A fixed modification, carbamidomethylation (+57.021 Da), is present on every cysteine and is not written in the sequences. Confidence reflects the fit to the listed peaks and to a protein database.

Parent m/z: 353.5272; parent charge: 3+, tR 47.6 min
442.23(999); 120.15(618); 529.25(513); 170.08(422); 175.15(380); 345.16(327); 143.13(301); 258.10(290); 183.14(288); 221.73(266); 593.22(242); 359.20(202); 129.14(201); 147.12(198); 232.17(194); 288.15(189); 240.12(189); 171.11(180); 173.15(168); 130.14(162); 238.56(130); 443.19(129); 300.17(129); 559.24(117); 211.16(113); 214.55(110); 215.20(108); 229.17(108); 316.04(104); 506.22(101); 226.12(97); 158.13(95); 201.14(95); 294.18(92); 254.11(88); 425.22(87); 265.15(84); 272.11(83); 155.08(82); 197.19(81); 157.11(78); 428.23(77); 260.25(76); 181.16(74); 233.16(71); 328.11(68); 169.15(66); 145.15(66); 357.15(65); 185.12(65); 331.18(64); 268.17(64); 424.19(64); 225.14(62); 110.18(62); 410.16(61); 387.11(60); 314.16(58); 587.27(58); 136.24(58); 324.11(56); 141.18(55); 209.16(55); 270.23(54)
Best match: AVDSMIPIGR (prob. 99%)
Modified residues: none
Calculated monoisotopic mass: 1057.5590 Da
Precursor error: +0.7 ppm
Intensity explained: 31%
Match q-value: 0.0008
Observed mass: 1057.560 Da
Residues whose order the peaks leave open: A1-I6
What each peak is: 442.23 is y4, 175.15 is y1, 345.16 is y3, 143.13 is a2, 258.10 is a3, 232.17 is y2, 173.15 is y3++, 443.19 is y4 isotope, 158.13 is y1-NH3, 425.22 is y4-NH3, 157.11 is y1-H2O, 268.17 is b3-H2O

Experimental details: Species of origin: Salmonella phage SPN3US. Sample conditions: material: cells; medium: M9CA medium with glucose. The protease used was trypsin. MS/MS acquired on Orbitrap Fusion Lumos. The fragment scans are low resolution (about ±0.5 m/z).